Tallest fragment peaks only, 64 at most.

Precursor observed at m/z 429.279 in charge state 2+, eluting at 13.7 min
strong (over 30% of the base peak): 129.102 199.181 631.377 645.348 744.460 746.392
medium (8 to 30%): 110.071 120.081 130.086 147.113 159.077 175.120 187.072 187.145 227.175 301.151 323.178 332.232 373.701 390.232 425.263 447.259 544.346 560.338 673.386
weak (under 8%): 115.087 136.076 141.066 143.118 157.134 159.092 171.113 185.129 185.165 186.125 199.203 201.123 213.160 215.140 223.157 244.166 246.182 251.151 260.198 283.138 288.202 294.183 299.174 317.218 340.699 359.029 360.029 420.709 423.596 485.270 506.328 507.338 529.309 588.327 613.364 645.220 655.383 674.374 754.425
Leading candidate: ILAIDGKK
ID confidence: 0.99
Could also be: none
PTMs: none | Chemical formula: C39H72N10O11 | Calculated monoisotopic mass: 856.5382 Da | Explained intensity: 44% | Bond coverage: 6 of 7 | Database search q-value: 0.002 | Protein: Zinc metalloprotease (Celly_1636, F0RAB6) | Position in protein: 159-166 | Order not fixed by the main ion series: G6-K7
Marked peaks: y1-H2O (129.102); y1-NH3 (130.086); y1 (147.113); a2 (199.181); b2 (227.175); int. DGK (301.151); y3 (332.232); y4 (447.259); y5 (560.338); y6-H2O (613.364); y6 (631.377); y7 (744.460)

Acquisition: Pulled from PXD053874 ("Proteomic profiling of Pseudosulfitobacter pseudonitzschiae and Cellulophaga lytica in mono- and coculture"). Species in the dataset: Cellulophaga lytica and Pseudosulfitobacter pseudonitzschiae. Conditions of this sample: material: cells from agar colonies; medium: RMAR agar (1.2% agar). Peptides were produced with trypsin as the protease. Peptides were fragmented with HCD and the spectra were recorded on Orbitrap Exploris 480.